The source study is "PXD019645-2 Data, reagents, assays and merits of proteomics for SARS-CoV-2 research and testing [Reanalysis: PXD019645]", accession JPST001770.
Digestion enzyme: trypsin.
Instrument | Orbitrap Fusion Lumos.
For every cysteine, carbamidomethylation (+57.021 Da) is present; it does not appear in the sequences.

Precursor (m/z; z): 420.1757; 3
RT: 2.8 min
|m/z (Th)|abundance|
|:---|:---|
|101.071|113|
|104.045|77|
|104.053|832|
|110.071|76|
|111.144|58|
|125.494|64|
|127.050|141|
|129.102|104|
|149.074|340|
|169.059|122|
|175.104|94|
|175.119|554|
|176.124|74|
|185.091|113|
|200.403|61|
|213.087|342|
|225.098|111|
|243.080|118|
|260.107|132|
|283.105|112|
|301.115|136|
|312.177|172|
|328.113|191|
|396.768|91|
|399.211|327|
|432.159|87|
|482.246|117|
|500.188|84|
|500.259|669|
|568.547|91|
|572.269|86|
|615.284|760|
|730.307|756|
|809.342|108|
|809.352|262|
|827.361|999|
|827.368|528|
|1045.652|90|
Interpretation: MQGDPDDTSHR, very strong, 99%
Modifications: none
Calculated mass: 1257.5044 Da
Error: +0.7 ppm
Share of listed intensity explained: 76%
Bond coverage: 8 of 10
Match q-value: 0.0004
Peak assignments:
101.071,Q immonium
104.053,M immonium
110.071,H immonium
175.119,y1
176.124,y1 13C
185.091,int. DP-CO
213.087,int. DP
225.098,int. SH
243.080,b2-NH3
260.107,b2
301.115,int. QGD
312.177,y2
328.113,int. DPD
399.211,y3
432.159,b4
482.246,y4-H2O
500.259,y4
615.284,y5
730.307,y6
809.352,y7-H2O
827.361,y7